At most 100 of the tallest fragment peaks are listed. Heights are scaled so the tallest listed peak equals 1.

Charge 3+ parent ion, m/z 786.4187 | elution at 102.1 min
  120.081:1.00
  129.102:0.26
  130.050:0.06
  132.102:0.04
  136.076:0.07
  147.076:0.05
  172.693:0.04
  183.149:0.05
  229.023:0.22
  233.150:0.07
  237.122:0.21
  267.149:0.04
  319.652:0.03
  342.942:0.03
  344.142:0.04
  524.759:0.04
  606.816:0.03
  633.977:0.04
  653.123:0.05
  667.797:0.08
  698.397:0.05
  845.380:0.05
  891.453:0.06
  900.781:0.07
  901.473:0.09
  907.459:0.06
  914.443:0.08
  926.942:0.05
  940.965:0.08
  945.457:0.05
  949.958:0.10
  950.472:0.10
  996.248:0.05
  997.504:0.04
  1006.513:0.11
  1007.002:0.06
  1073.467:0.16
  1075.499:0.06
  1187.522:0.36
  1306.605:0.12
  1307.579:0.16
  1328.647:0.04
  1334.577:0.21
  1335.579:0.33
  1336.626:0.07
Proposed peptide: KRYNEDLELEDAIHTAILTL (90%)
Molecular formula: C104H169N27O35
Monoisotopic mass: 2356.2274 Da
Matched intensity: 12%
Cleavages seen: 6 of 19
Taxon: Homo sapiens
Annotated peaks:
y1 132.102
imm Y 136.076
y2 233.150
b8^2 524.759
b15^2 914.443
b16-H2O^2 940.965
b16^2 949.958
b17-H2O^2 997.504
b17^2 1006.513

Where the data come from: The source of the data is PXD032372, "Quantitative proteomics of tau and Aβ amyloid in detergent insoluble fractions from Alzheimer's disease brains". Species sampled: Homo sapiens. Conditions of this sample: material: frontal cortex; clinical group: Alzheimer's disease. The protease here was Lys-N. Precursors were fragmented using HCD; instrument: Orbitrap Eclipse.